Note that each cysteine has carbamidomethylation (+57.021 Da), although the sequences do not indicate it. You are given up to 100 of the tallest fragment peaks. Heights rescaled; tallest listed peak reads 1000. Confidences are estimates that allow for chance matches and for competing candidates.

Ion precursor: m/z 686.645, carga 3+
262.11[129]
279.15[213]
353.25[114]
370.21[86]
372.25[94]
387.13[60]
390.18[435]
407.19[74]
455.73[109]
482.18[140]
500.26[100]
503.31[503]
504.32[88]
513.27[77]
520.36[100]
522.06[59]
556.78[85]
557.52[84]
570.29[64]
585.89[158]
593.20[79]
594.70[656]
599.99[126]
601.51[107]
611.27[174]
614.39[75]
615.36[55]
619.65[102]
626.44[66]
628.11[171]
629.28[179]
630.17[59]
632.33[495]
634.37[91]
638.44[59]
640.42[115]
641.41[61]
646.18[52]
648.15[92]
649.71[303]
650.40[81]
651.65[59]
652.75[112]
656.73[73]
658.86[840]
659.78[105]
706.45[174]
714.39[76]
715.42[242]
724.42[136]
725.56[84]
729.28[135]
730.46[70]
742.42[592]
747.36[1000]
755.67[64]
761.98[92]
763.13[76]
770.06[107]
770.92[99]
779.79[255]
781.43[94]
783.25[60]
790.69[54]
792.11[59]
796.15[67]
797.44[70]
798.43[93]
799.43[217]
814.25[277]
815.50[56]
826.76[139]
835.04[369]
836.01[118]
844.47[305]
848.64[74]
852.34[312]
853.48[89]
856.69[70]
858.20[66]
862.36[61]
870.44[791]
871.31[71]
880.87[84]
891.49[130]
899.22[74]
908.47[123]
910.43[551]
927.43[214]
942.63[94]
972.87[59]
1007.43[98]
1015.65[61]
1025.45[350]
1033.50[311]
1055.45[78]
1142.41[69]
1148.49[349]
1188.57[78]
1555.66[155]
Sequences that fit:
#1 ELQEEIGAYDYDELQSR	99%
Elemental formula: C88H132N22O35
Monoisotopic mass: 2056.9225 Da
Explained intensity: 66%
Termini: one end was not made by the enzyme
Order taken from the database: E1-L2
Identified fragments: y2 at 262.11 | b3-H2O at 353.25 | y3-H2O at 372.25 | y3 at 390.18 | y7++ at 455.73 | b4-H2O at 482.18 | b4 at 500.26 | y4 at 503.31 | y4 isotope at 504.32 | y8++ at 513.27 | y9-H2O++ at 585.89 | y9++ at 594.70 | b5-H2O at 611.27 | y5-H2O at 614.39 | b5 at 629.28 | b5 isotope at 630.17 | y5 at 632.33 | y11++ at 658.86 | y12-H2O++ at 706.45 | y12++ at 715.42 | b6-H2O at 724.42 | y6-H2O at 729.28 | y6-H2O isotope at 730.46 | b6 at 742.42 | y6 at 747.36 | y13++ at 779.79 | b7-H2O at 781.43 | b7 at 799.43 | b14++ at 835.04 | y14++ at 844.47 | b8 at 870.44 | b8 isotope at 871.31 | y15++ at 908.47 | y7 at 910.43 | b16++ at 942.63 | y8-H2O at 1007.43 | y8 at 1025.45 | b9 at 1033.50 | b10 at 1148.49 | y9 at 1188.57 | b13 at 1555.66

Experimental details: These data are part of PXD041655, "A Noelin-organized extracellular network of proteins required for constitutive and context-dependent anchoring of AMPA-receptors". The study's record names Mus musculus and Rattus norvegicus. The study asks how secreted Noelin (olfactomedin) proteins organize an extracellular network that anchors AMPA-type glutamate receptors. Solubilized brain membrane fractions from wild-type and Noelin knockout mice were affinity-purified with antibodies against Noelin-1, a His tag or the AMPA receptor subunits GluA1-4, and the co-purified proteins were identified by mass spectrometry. Recorded for this sample: method: Orbitrap Elite, nanoLC-MS/MS, CID top-10, positive; genotype: wild type; treatment: affinity purification with anti-His-tag antibody. The peptides come from proteins digested with trypsin. MS/MS fragmentation: CID. Fragment masses are of low resolution, good to about 0.5 m/z.